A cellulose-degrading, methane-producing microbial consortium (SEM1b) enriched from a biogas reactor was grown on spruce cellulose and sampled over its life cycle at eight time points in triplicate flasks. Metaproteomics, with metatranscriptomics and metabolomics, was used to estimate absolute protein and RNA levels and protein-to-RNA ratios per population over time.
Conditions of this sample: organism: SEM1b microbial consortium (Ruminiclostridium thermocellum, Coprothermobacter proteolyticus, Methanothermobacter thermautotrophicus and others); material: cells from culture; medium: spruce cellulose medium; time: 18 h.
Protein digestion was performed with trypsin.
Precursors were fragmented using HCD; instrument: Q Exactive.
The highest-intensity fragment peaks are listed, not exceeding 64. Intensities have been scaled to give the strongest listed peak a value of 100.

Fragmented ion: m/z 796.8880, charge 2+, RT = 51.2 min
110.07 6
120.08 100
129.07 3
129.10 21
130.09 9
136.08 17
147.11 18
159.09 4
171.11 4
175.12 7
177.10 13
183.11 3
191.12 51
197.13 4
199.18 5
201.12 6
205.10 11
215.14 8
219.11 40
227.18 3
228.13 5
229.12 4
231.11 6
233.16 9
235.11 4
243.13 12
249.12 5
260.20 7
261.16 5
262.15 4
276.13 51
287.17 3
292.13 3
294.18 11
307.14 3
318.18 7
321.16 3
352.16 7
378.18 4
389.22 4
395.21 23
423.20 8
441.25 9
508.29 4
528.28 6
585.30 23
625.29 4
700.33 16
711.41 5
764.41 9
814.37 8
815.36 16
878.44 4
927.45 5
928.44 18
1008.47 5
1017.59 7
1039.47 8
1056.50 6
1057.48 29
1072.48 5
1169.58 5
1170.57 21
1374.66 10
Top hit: AFGFIELN[Deamidated]DGSFFK (0.98)
Modified residues: deamidation on N8; Molecular formula: C77H105N15O22; Theoretical neutral mass: 1591.7559 Da; Error: +3.5 ppm; Explained intensity: 78%; Bonds covered: 12 of 13; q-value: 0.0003; Protein's organism: Acetivibrio thermocellus
Assignments: 120.08 imm. F, 129.10 y1-18, 130.09 y1-17, 147.11 y1, 177.10 int(FG-28), 191.12 a2, 201.12 int(LN[Deamidated]-28), 205.10 int(FG), 215.14 int(IE-28), 219.11 b2, 229.12 int(LN[Deamidated]), 233.16 int(FI-28), 235.11 int(SF), 243.13 int(IE), 261.16 int(FI), 276.13 b3, 292.13 int(GSF), 294.18 y2, 318.18 int(GFI), 352.16 int(FGF), 395.21 a4, 423.20 b4, 441.25 y3, 528.28 y4, 585.30 y5, 700.33 y6, 815.36 y7, 928.44 y8, 1008.47 b9, 1039.47 y9-18, 1057.48 y9, 1170.57 y10, 1374.66 y12